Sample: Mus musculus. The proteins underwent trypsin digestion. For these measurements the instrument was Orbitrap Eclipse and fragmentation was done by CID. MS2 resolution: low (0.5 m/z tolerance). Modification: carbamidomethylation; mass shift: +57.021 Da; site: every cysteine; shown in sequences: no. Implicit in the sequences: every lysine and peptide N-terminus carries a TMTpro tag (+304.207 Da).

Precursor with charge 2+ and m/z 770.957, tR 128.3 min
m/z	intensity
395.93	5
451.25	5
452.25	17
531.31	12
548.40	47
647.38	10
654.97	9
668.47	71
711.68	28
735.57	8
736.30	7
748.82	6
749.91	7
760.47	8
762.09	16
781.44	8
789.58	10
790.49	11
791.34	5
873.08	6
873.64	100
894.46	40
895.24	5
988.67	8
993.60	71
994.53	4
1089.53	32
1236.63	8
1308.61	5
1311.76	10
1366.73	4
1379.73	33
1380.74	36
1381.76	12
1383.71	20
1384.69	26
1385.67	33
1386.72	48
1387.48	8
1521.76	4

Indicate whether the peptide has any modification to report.
Modifications to report: none.

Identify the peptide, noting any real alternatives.
  FTDLLVPYLR (0.99)

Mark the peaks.
451.25 -> y3 | 452.25 -> b1 | 531.31 -> y4-NH3 | 548.40 -> y4 | 647.38 -> y5 | 668.47 -> b3 | 760.47 -> y6 | 762.09 -> p-H2O^2+ | 781.44 -> b4 | 873.64 -> y7 | 894.46 -> b5 | 988.67 -> y8 | 993.60 -> b6 | 994.53 -> b6 iso1 | 1089.53 -> y9 | 1236.63 -> b8-NH3 | 1366.73 -> b9

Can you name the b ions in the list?
b1, b3, b4, b5, b6 and b9.

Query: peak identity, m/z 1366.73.
m/z 1366.73 is due to b9, that is, the first 9 residues (FTDLLVPYL), charge 1+.

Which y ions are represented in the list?
y3, y4, y5, y6, y7, y8 and y9.